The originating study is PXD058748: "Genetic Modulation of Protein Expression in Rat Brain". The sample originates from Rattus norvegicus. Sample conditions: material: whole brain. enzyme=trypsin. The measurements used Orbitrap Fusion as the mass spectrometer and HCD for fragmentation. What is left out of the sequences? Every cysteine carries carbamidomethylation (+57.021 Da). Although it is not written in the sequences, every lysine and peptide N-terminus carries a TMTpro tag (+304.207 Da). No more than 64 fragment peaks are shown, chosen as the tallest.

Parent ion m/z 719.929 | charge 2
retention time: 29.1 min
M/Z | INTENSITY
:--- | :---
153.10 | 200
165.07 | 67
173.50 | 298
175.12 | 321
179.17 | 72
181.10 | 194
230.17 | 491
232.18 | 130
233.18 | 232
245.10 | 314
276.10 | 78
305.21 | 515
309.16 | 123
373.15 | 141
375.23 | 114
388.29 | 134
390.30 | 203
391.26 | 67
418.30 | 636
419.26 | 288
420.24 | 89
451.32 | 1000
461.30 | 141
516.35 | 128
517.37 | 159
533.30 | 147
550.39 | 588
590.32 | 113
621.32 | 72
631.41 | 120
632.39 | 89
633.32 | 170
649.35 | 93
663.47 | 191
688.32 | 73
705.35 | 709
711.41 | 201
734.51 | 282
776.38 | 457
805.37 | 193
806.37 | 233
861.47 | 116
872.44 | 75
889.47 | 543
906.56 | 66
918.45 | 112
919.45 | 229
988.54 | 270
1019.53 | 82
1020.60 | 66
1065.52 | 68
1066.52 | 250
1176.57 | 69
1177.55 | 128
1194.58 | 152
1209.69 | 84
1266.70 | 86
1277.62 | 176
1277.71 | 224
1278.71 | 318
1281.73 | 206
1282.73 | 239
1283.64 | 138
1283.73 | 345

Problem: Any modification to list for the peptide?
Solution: Negative.

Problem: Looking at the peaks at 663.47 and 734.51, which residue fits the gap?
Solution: Peak-to-peak difference 71.04; matches alanine (A), residue mass 71.04.

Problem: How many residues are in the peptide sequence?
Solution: 8 residues long.

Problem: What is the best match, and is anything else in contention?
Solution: NNGDAIVK
Reliability: 99%

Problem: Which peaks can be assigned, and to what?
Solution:
* 305.21 = tag ion
* 391.26 = a1+
* 419.26 = b1+
* 451.32 = y1+
* 533.30 = b2+
* 550.39 = y2+
* 590.32 = b3+
* 663.47 = y3+
* 688.32 = b4-NH3+
* 705.35 = b4+
* 711.41 = parent-NH3++
* 734.51 = y4+
* 776.38 = b5+
* 861.47 = a6+
* 872.44 = b6-NH3+
* 889.47 = b6+
* 906.56 = y6+
* 988.54 = b7+
* 1020.60 = y7+

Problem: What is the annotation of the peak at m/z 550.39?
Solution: The signal at m/z 550.39 is annotated y2+: the last 2 residues (VK), charge 1+.

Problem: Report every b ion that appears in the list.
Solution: b1, b2, b3, b4, b5, b6 and b7.

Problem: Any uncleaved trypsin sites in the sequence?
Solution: No missed sites.